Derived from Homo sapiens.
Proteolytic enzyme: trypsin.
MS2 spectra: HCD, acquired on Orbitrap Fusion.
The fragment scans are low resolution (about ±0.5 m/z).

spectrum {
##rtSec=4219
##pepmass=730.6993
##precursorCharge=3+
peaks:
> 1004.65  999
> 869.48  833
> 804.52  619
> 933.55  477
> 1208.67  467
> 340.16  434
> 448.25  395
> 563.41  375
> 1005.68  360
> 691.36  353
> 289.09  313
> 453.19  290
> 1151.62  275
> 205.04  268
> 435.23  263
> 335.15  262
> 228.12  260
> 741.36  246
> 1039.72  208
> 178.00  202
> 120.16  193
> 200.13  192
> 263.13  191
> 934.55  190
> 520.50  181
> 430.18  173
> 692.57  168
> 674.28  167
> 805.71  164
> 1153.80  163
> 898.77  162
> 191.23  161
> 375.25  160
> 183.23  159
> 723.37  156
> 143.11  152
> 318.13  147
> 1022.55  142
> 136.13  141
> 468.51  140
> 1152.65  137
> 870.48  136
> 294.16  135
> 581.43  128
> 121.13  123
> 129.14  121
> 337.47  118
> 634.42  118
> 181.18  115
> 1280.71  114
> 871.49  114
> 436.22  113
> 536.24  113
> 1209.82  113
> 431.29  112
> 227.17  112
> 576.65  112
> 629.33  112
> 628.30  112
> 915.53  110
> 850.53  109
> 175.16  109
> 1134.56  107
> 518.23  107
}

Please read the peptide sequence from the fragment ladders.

The precursor appears at m/z 730.6993 with charge 3+; its neutral mass is 2189.076 Da.

We read the y series from the C-terminus, starting from water plus a proton (19.018):
y1 175.16: +156.14 = R
y2 335.15: +159.99 = C(+57.02)
y3 448.25: +113.10 = L/I
y4 563.41: +115.16 = D
y5 691.36: +127.95 = K/Q
y6 804.52: +113.16 = L/I
y7 933.55: +129.03 = E
y8 1004.65: +71.10 = A
y9 1151.62: +146.97 = F
y10 1208.67: +57.05 = G
Subtract the last y ion from the whole peptide (MH+): 981.41 = a stretch of undetermined residues

b ladder as read from the N-terminus, with a proton (1.007) as the base:
b2 289.09: +288.08 = possibly C(+57.02) + K/Q (order not shown)
b? 628.30: +339.21 = a stretch of undetermined residues
b? 741.36: +113.06 = L/I
b? 869.48: +128.12 = possibly K/Q, or A + G (order not shown)
b? 1039.72: +170.24 = possibly A + V, or G + L/I (order not shown)

Given the precursor mass, the b ion at 869.48 and the y ion at 1208.67 break bonds that are 112.94 apart: L/I

Reading, N- to C-terminus: <288.08><339.21>L<128.12>LGFAEL(K/Q)DLC[Carbamidomethyl]R (unresolved stretches are given as masses). Mass does not tell L from I, so L stands for either.

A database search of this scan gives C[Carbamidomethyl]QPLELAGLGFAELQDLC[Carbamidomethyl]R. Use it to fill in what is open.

288.08 Da is C[Carbamidomethyl]Q, whose residues add up to 288.089.
339.21 Da is PLE, whose residues add up to 339.179.
128.12 Da is AG, whose residues add up to 128.059.
Peptide mass: 2189.061 Da (calculated).

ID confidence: 0.99
Peak labels:
- 120.16: imm. F
- 175.16: y1
- 289.09: b2
- 318.13: y2-NH3
- 335.15: y2
- 448.25: y3
- 520.50: b10²⁺
- 563.41: y4
- 576.65: y9²⁺
- 628.30: b5
- 629.33: b12²⁺
- 674.28: y5-NH3
- 691.36: y5
- 723.37: b6-H2O
- 741.36: b6
- 804.52: y6
- 805.71: y6 isotope
- 869.48: b8
- 870.48: b8 isotope
- 915.53: y7-H2O
- 933.55: y7
- 934.55: y7 isotope
- 1004.65: y8
- 1005.68: y8 isotope
- 1039.72: b10
- 1151.62: y9
- 1152.65: y9 isotope
- 1208.67: y10
- 1209.82: y10 isotope